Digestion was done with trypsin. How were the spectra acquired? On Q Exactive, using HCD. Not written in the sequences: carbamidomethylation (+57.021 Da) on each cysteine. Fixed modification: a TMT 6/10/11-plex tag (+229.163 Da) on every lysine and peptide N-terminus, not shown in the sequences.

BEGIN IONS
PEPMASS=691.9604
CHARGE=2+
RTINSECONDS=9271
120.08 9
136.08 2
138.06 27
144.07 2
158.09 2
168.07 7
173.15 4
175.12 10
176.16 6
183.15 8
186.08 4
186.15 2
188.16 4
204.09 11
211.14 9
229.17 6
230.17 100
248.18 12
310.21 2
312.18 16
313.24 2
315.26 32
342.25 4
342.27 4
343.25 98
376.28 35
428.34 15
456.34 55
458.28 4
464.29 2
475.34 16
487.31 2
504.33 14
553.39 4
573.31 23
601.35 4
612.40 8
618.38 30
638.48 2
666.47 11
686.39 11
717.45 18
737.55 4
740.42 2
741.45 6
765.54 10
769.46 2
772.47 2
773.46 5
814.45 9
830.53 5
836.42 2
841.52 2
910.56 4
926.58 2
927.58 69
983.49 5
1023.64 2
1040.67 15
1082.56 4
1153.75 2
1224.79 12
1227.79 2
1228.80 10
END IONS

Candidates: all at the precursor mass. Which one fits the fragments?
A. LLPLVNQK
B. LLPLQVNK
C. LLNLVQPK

Candidate A: LLPLVNQK. Matched b and y ions stand at 13 for A, 10 for B and 6 for C.

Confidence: confident, 99%
Fragment assignments: 183.15: int. LP-CO; 211.14: int. LP; 230.17: tag ion; 310.21: int. PLV; 315.26: a_1; 343.25: b_1; 376.28: y_1; 428.34: a_2; 456.34: b_2; 464.29: y_6 2+; 487.31: y_2-NH3; 504.33: y_2; 553.39: b_3; 601.35: y_3-NH3; 618.38: y_3; 638.48: a_4; 666.47: b_4; 717.45: y_4; 737.55: a_5; 765.54: b_5; 830.53: y_5; 910.56: y_6-NH3; 927.58: y_6; 1023.64: y_7-NH3; 1040.67: y_7